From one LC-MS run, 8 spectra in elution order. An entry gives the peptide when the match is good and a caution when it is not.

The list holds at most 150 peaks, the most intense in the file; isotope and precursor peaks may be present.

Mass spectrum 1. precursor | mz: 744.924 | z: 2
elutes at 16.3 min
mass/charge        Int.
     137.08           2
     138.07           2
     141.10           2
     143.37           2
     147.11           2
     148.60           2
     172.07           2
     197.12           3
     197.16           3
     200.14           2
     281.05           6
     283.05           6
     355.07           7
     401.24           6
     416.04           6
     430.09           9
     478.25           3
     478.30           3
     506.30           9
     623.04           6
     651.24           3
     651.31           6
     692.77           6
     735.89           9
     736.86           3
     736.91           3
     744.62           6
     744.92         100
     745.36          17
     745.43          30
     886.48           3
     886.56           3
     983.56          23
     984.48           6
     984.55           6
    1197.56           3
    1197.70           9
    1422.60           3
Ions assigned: y1 (147.11), int TSLV (401.24), b4 (506.30), y9 (886.48), y10 (983.56), y12 (1197.70)
Hits:
* KYLTPTSLVAGNPK (90%)
Theoretical neutral mass: 1487.8348 Da
Bond coverage: 4 of 13
Order not shown by the fragments: K1-Y2, L3-T4, T6-P13

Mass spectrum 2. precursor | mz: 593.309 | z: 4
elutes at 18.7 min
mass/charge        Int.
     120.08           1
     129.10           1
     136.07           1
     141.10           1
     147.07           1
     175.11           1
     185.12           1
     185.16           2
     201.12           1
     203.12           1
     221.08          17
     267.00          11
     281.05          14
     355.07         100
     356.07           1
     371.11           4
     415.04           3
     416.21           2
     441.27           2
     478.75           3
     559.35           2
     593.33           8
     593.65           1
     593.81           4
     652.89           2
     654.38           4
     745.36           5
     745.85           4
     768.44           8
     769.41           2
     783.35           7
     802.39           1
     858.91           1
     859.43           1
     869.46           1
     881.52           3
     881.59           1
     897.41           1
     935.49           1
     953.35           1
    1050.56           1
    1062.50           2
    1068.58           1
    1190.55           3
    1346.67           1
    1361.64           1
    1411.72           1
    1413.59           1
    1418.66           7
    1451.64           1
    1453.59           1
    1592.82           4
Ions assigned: imm. Y (136.07), b8++ (441.27), b6 (654.38), y13++ (745.36), b7 (768.44), y15++ (858.91), b8 (881.52), b10-NH3 (1050.56), y9 (1062.50), y10 (1190.55), y12 (1418.66)
Hits:
* GRVIEVNLADLQGSEDHAYRK (90%)
Theoretical neutral mass: 2369.2088 Da
Bond coverage: 6 of 20
Order not shown by the fragments: G1-V6, D10-L11, G13-K21

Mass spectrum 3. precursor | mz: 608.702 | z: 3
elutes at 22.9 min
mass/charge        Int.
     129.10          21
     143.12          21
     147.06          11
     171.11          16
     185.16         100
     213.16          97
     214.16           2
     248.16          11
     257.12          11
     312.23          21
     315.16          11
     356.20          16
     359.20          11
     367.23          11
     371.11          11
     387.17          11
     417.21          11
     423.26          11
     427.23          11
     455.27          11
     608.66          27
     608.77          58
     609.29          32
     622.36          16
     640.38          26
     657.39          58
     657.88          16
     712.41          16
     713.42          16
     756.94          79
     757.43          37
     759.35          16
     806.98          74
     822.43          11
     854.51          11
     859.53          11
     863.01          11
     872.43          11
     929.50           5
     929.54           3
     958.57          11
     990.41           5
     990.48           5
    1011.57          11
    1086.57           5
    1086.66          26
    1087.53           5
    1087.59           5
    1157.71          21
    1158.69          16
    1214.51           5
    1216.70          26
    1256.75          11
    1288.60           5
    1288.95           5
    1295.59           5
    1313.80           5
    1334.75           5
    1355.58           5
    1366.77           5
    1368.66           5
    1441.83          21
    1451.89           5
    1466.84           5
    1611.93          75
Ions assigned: y1-H2O (129.10), a2 (185.16), b2 (213.16), b2 iso1 (214.16), b3 (312.23), y14++ (657.39), y15-H2O++ (712.41), y16++ (756.94), y18-NH3++ (854.51), y8 (859.53), y18++ (863.01), y11 (1086.66), y12 (1157.71), y13 (1256.75), y14 (1313.80), y15 (1441.83), y17 (1611.93)
Hits:
* VLVAQGVAGAVVDKGSIIK (99%)
Theoretical neutral mass: 1823.0880 Da
Bond coverage: 9 of 18
Order not shown by the fragments: G9-V11, V12-K19

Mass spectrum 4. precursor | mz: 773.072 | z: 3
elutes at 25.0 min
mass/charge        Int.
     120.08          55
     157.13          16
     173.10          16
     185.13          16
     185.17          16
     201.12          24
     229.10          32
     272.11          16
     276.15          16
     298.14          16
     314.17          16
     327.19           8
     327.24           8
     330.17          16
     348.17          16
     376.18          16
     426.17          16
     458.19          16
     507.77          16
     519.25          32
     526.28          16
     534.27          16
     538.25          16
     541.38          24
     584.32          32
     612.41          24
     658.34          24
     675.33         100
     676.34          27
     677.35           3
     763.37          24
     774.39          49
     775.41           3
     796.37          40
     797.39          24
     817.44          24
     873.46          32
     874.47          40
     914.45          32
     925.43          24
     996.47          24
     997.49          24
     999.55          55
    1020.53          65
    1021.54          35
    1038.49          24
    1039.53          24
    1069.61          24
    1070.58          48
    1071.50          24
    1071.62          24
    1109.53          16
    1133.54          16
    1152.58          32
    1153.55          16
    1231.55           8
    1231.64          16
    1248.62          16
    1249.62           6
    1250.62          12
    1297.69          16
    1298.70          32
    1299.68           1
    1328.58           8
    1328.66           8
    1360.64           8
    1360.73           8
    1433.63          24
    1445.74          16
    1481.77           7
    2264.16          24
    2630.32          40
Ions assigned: imm. F (120.08), b3 (327.24), y4 (519.25), b11-H2O++ (526.28), b5 (541.38), b6 (612.41), y6 (675.33), y15-NH3++ (796.37), y8 (873.46), y9 (1020.53), y9 iso1 (1021.54), y11 (1248.62), y11 iso1 (1249.62), b13 (1297.69)
Hits:
* KVVITAPSSDAPMFVVGVNEEK (90%)
Theoretical neutral mass: 2316.2035 Da
Bond coverage: 8 of 21
Order not shown by the fragments: K1-V3, I4-T5, P7-A11, P12-M13, G17-V18, N19-K22

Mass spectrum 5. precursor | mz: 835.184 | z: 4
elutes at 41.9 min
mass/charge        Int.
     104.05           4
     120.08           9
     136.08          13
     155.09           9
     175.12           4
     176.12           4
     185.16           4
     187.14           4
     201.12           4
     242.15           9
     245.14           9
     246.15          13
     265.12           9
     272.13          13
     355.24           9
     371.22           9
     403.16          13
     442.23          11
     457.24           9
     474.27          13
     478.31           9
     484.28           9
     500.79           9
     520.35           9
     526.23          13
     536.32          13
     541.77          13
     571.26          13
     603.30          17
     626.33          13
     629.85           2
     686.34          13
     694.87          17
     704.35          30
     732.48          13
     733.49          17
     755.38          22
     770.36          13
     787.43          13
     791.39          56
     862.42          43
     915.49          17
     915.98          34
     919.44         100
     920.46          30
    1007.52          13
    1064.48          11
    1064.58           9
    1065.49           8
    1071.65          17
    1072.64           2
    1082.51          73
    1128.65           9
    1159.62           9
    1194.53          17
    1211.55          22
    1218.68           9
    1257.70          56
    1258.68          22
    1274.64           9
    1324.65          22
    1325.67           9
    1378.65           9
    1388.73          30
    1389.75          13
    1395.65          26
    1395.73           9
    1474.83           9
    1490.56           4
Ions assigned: imm. Y (136.08), y1 (175.12), a2 (185.16), y2 (246.15), y4-NH3 (457.24), y4 (474.27), b10++ (500.79), b11++ (536.32), y10++ (541.77), y5 (603.30), y6-H2O (686.34), b14++ (694.87), y6 (704.35), b7 (732.48), y7 (791.39), y8 (862.42), b19++ (915.49), y9 (919.44), b21++ (1007.52), y10-H2O (1064.48), y10-H2O iso1 (1065.49), b11 (1071.65), b11 iso1 (1072.64), y10 (1082.51), b12 (1128.65), y11-NH3 (1194.53), y11 (1211.55), b13 (1257.70), y12 (1324.65), y13-NH3 (1378.65), b14 (1388.73), y13 (1395.65)
Hits:
* VLGVHIIGPNAGEMIAEAGLALEYGASTEDIAR (99%)
Theoretical neutral mass: 3336.7024 Da
Bond coverage: 19 of 32
Order not shown by the fragments: V1-I7, G8-N10, I15-G19, D30-I31

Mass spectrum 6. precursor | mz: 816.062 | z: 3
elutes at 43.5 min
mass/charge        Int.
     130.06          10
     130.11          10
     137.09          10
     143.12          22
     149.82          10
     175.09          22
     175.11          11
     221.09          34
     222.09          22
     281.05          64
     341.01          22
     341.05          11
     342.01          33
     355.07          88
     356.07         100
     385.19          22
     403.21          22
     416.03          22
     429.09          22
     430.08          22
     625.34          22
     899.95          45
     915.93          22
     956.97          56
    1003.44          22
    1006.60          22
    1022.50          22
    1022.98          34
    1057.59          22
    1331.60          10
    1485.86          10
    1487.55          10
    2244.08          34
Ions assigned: a2 (175.09), b4-H2O (385.19), b4 (403.21), y16++ (899.95), y17++ (956.97), y18++ (1022.50), y20 (2244.08)
Hits:
* AMSIMNSFVNDIFERVASEASK (60%)
* other (40%)

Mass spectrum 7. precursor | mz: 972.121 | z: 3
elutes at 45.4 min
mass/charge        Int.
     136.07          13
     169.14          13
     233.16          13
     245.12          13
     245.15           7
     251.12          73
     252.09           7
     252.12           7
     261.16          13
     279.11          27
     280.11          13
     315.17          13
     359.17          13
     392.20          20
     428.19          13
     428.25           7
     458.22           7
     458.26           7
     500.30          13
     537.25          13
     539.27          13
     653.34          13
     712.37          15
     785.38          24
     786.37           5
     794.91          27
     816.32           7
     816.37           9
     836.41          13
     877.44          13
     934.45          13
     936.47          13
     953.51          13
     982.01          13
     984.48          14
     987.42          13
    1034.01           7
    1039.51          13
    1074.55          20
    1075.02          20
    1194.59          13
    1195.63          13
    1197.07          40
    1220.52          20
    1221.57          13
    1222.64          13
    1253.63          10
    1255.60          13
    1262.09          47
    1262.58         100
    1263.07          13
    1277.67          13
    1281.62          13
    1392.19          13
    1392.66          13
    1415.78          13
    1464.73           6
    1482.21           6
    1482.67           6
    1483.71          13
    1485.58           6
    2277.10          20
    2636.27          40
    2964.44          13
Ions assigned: a2 (251.12), b2 (279.11), b3 (392.20), y5 (712.37), y13++ (794.91), y7 (953.51), y18++ (1074.55), y21++ (1262.09), y19 (2277.10), y22 (2636.27)
Hits:
* MFIMDEADEMLSSGFKEQIYNIFR (90%)
Theoretical neutral mass: 2913.3387 Da
Bond coverage: 7 of 23
Order not shown by the fragments: M1-F2, M4-D5, A7-L11, S12-E17, Q18-I19, Y20-R24

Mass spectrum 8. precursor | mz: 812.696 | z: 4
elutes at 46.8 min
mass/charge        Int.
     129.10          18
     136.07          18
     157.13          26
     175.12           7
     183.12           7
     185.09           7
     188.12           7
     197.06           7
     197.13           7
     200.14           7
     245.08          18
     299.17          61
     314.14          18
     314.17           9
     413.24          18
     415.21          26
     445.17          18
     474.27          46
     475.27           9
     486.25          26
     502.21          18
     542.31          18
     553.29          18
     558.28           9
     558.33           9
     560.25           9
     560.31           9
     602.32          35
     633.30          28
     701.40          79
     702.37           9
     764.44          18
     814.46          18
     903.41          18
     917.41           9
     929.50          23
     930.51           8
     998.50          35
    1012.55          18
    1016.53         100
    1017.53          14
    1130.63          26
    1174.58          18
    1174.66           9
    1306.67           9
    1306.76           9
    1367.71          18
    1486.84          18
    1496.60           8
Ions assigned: imm. Y (136.07), a2 (157.13), y1 (175.12), b3 (299.17), y4 (474.27), y4 iso1 (475.27), y5 (602.32), y6 (701.40), y7 (814.46), y8 (929.50), y8 iso1 (930.51), y9 (1016.53), y9 iso1 (1017.53), b12-NH3 (1306.76), b13 (1486.84)
Hits:
* ALNIITQLSQLKYPFSATEISDLVQGLER (90%)
Theoretical neutral mass: 3246.7500 Da
Bond coverage: 9 of 28
Order not shown by the fragments: A1-N3, I4-Y13, P14-I20, G26-E28

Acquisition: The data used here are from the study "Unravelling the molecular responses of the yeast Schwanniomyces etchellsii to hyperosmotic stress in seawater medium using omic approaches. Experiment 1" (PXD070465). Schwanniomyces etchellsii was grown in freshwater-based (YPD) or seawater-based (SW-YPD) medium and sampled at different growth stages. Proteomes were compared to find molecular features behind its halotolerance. The peptides result from digestion with trypsin. The spectra were recorded on TripleTOF 6600+.